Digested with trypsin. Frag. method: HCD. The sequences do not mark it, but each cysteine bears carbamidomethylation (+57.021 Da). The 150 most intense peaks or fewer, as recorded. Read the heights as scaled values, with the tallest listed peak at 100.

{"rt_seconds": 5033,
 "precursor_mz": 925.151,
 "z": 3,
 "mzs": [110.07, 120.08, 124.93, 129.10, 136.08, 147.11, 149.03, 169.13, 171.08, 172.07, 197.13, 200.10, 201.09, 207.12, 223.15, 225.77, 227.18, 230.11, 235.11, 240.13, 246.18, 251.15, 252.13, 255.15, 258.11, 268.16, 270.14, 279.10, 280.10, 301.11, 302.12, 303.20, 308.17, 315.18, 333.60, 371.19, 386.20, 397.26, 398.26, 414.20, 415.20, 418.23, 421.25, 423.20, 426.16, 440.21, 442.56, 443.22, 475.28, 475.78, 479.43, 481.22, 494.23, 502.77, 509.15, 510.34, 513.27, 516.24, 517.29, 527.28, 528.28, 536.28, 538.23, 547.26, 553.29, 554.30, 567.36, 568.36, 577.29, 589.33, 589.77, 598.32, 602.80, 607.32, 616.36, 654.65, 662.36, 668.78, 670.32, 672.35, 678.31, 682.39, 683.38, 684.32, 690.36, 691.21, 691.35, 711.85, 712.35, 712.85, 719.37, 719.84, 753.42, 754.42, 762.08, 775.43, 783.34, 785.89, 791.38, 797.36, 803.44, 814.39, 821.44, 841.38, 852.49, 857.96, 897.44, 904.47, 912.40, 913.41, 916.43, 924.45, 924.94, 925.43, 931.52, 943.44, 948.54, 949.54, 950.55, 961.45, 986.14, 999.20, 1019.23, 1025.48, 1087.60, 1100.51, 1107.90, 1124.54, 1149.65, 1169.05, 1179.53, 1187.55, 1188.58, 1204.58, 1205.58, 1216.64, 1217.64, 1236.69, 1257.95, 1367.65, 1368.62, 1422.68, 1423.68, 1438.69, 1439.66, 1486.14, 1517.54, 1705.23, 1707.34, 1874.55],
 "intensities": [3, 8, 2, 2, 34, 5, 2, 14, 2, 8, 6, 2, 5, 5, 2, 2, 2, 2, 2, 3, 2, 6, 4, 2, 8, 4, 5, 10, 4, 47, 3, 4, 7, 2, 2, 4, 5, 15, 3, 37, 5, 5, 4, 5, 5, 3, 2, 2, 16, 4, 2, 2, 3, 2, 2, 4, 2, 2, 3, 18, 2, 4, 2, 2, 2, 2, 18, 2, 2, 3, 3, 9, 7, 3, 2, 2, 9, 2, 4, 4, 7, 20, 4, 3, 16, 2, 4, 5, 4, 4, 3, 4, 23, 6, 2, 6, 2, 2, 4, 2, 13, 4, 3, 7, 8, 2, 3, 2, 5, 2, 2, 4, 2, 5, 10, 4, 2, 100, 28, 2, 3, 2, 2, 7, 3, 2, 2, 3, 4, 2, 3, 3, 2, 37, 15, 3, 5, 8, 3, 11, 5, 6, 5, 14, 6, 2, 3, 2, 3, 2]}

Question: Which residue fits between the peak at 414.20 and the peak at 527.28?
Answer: It works out to 113.08, which fits leucine or isoleucine (L/I) (residue mass 113.08).

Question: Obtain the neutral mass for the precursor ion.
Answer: A neutral mass of 2772.431 Da follows from (m/z − 1.00728) × 3.

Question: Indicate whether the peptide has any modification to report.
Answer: Yes, record carbamylation on the N-terminus.

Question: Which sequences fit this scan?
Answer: (carb)-GAEILADTFKDYAVSTVPVADGLHLK (confidence 99%)

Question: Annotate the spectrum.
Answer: 949.54 y9, 301.11 b3, 414.20 b4, 1204.58 b11, 136.08 Y immonium, 950.55 y9 isotope, 753.42 y7, 682.39 y6, 567.36 y5, 527.28 b5, 475.28 y9 2+, 1205.58 b11 isotope, 397.26 y3, 1438.69 b13, 169.13 int VP-CO, 1367.65 b12, 279.10 int DY, 598.32 b6, 172.07 b2, 1236.69 y12, 120.08 F immonium, 852.49 y8, 602.80 b11 2+, 308.17 int GLH, 251.15 int LH, 197.13 int VP, 415.20 b4 isotope, 423.20 int DGLH, 386.20 a4, 201.09 int AE, 147.11 y1, 510.34 y4, 268.16 int PVA, 421.25 int GLHL, 814.39 b8, 536.28 b10-H2O 2+, 719.84 b13 2+, 475.78 y9 2+ isotope, 280.10 int DY isotope, 684.32 b12 2+, 110.07 H immonium, 440.21 int PVADG, 302.12 b3 isotope, 398.26 y3 isotope, 1187.55 b11-NH3, 129.10 y1-H2O, 961.45 b9, 568.36 y5 isotope, 528.28 b5 isotope, 553.29 int PVADGL, 227.18 int IL, 235.11 int YA, 223.15 int LH-CO

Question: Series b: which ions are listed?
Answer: b2, b3, b4, b5, b6, b8, b9, b11, b12 and b13.

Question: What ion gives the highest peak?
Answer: The ion at m/z 949.54 is y9, corresponding to the last 9 residues (PVADGLHLK), charge 1+.